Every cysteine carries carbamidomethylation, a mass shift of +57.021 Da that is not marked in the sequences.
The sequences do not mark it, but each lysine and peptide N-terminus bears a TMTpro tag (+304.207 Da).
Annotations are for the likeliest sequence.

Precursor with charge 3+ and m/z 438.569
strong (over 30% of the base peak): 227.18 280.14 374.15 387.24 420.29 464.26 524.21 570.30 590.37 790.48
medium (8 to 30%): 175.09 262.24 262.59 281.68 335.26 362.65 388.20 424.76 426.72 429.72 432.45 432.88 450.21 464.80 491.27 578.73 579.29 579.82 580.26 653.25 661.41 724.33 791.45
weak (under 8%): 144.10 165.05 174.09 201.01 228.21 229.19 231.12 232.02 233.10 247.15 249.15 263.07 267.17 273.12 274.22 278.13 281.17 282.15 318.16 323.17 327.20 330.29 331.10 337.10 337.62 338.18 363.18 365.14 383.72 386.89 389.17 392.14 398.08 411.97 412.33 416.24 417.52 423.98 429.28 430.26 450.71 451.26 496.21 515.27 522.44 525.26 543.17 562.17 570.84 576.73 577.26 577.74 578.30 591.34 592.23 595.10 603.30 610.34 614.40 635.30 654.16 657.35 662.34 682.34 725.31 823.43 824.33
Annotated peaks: 175.09 is y1 +R, 387.24 is y3 +PD, 524.21 is y4 +H, 262.59 is y4(2+), 653.25 is y5 +E, 724.33 is y6 +A, 362.65 is y6(2+), 823.43 is y7 +V, 491.27 is b1 +W, 590.37 is b2 +V, 661.41 is b3 +A, 790.48 is b4 +E, 464.26 is b5(2+) +H, 570.30 is b7(2+) +PD, 432.88 is precursor-H2O(3+), 388.20 is y3+i, 525.26 is y4+i, 591.34 is b2+i, 654.16 is y5+i, 662.34 is b3+i, 725.31 is y6+i, 791.45 is b4+i
Proposed peptides:
1) WVAEHPDR | almost certain
Modified residues: only the fixed ones
Monoisotopic mass: 1312.6849 Da
Protein match: Uncharacterized protein (KY5_5325c, A0A291QFW0)
Position in protein: 123-130
Taxon: Streptomyces formicae

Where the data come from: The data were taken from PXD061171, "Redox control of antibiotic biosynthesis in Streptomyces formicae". Derived from Streptomyces formicae. Protease: trypsin. Mass spectrometer: Orbitrap Eclipse. Fragmentation method: CID. Fragments were measured at unit resolution, so match them within 0.5 m/z.